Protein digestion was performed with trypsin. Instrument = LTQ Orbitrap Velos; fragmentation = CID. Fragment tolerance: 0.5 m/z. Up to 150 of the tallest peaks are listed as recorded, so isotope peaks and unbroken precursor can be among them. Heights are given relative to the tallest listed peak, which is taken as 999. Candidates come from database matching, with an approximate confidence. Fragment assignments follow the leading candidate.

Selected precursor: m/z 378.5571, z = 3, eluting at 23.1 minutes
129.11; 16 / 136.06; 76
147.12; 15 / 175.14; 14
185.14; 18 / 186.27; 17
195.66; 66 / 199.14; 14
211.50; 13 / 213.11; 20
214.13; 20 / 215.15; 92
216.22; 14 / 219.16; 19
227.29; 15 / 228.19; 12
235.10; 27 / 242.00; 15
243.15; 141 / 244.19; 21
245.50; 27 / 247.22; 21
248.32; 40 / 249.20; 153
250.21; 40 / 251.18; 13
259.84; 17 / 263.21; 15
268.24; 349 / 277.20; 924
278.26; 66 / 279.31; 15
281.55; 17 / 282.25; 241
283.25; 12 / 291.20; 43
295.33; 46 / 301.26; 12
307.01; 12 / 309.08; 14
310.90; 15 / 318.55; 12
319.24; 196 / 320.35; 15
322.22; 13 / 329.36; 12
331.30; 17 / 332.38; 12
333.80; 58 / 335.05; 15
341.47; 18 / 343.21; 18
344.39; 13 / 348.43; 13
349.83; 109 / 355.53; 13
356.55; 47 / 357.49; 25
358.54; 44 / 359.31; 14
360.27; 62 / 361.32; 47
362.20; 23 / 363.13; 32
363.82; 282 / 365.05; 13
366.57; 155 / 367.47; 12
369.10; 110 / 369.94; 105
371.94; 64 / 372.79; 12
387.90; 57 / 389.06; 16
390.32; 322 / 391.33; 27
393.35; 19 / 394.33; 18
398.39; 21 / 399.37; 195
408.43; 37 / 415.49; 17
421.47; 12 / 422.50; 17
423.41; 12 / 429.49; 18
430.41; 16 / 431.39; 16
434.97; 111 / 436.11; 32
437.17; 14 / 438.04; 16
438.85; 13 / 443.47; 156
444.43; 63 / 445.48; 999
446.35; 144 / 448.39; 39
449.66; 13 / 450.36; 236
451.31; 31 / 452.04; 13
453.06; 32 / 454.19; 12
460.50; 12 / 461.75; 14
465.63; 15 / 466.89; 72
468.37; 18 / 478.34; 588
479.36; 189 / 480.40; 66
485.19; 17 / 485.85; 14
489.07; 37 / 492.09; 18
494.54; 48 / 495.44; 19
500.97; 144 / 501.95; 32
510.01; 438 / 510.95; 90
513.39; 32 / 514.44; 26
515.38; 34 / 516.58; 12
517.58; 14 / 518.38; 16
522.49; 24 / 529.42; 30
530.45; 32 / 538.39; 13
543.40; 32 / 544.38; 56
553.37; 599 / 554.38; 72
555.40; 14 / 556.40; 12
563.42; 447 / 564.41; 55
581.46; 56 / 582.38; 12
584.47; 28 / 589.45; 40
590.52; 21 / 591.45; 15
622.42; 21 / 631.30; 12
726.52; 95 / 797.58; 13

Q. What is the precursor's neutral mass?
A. Neutral mass = 3 × (m/z − 1.00728) = 1132.649 Da.

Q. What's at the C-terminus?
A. Lysine, K.

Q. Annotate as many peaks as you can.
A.
248.32	y2
319.24	y3
390.32	y4
553.37	y5
277.20	y5^2+
581.46	b5
450.36	b4-H2O
563.42	b5-H2O
282.25	b5-H2O^2+
726.52	b6-H2O
363.82	b6-H2O^2+
399.37	b7-H2O^2+
434.97	b8-H2O^2+
136.06	immonium Y
391.33	y4 isotope
554.38	y5 isotope
564.41	b5-H2O isotope
582.38	b5 isotope

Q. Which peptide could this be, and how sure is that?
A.
#1 EKPLIYAATK [confident]

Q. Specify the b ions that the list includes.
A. b5.

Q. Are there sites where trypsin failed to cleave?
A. Count: 0.

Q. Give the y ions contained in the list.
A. y2, y3, y4 and y5.